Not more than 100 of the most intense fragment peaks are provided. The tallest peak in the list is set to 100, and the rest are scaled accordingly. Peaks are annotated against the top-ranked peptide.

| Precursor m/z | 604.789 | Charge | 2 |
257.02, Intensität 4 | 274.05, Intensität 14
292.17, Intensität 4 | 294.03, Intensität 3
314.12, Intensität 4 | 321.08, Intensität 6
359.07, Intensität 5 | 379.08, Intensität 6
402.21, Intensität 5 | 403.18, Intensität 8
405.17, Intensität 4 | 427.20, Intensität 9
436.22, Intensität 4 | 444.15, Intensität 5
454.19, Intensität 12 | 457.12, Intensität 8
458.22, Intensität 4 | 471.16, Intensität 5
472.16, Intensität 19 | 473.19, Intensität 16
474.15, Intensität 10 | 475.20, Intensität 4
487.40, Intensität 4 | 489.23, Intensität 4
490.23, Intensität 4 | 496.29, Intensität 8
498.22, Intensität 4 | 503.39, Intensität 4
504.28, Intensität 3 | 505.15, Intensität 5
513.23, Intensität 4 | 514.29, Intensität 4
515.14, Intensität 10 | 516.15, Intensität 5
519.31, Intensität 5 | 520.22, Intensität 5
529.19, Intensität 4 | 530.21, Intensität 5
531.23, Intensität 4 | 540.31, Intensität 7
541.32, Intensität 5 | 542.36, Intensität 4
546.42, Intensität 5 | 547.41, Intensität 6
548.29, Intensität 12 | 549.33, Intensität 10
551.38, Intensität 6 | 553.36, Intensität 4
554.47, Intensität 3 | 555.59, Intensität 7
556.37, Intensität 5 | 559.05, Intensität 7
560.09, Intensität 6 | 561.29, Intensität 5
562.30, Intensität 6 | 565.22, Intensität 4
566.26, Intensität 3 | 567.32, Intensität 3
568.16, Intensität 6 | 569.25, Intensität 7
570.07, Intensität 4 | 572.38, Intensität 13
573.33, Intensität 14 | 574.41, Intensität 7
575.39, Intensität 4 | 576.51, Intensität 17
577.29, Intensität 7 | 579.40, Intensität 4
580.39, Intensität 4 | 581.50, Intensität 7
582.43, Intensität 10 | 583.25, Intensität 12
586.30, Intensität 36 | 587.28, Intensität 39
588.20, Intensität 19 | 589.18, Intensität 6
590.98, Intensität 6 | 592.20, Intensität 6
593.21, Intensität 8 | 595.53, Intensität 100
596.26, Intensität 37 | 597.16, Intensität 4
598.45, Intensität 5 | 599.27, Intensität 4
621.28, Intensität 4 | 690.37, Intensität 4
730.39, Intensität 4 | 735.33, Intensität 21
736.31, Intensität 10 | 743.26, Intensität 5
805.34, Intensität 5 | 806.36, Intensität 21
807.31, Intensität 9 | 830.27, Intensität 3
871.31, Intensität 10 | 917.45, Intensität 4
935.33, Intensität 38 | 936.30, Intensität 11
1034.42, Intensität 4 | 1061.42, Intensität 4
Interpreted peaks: y3 +QVR = 402.21 | y4 +A = 473.19 | y5 +D = 588.20 | y6 +F = 735.33 | y7 +A = 806.36 | y9^2+ +C(cam)E = 548.29 | b3 +LC(cam)E = 403.18 | b4 +A = 474.15 | b5 +F = 621.28 | b7 +DA = 807.31 | b9 +QV = 1034.42 | a5 = 593.21 | b2 or y2 = 274.05 | y8 or b8 = 935.33 | p-18^2+ = 595.53 | b4 13C = 475.20 | y5 13C = 589.18
Assignment: LC(cam)EAFDAQVR
Probability: 0.99
Alternative assignments: none found
PTMs: carbamidomethylation on C2
Elemental formula: C51H81N15O17S
Theoretical neutral mass: 1207.5656 Da
Matched intensity: 33%
Backbone bonds with an ion: 7 of 9
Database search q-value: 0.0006
Order not fixed by the main ion series: C2-E3, Q8-V9

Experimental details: Recorded for this sample: run type: standard; material: synthetic tryptic peptide pool. Instrument: Orbitrap Fusion ETD; fragmentation: CID. Fragments were measured at unit resolution, so match them within 0.5 m/z. These are synthetic peptides, not a digest.